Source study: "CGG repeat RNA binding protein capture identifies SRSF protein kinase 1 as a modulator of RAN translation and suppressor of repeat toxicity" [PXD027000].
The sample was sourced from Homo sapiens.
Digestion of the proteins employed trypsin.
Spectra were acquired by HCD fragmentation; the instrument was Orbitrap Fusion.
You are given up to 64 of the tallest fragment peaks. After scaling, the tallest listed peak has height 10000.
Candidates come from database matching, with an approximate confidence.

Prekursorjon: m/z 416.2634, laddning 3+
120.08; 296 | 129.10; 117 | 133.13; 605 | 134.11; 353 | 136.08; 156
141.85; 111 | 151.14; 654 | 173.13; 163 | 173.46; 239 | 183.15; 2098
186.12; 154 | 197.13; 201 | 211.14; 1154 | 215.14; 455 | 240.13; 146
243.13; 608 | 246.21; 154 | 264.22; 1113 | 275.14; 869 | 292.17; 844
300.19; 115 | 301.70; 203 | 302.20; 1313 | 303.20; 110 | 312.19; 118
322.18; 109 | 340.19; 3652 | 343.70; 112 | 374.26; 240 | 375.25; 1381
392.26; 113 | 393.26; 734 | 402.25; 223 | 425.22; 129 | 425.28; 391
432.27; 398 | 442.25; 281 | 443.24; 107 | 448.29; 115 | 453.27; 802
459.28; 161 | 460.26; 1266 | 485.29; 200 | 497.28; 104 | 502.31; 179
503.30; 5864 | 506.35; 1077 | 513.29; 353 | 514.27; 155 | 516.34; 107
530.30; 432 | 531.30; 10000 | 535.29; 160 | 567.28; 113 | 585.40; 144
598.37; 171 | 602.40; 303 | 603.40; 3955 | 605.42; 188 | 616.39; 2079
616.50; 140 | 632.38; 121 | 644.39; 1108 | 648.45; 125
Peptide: ER(+6)PAAIPIEIK(+4) (99%)
Theoretical neutral mass: 1245.7690 Da
Error: -0.5 ppm
Cleavages seen: 8 of 10
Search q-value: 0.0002
Measured neutral mass: 1245.768 Da
Explained peaks:
* 133.13 = y1-H2O
* 134.11 = y1-NH3
* 151.14 = y1
* 183.15 = int(IP-CO)
* 211.14 = int(IP)
* 215.14 = int(IE-CO)
* 240.13 = int(PAA)
* 243.13 = int(IE)
* 246.21 = y2-H2O
* 264.22 = y2
* 275.14 = b2-NH3
* 292.17 = b2
* 302.20 = y5++
* 322.18 = int(PIE-H2O)
* 340.19 = int(PIE)
* 375.25 = y3-H2O
* 393.26 = y3
* 402.25 = int(R(+6)PAA)
* 432.27 = a4
* 442.25 = b4-H2O
* 453.27 = int(IPIE)
* 460.26 = b4
* 503.30 = a5
* 506.35 = y4
* 513.29 = b5-H2O
* 514.27 = b5-NH3
* 531.30 = b5
* 603.40 = y5
* 616.39 = a6
* 644.39 = b6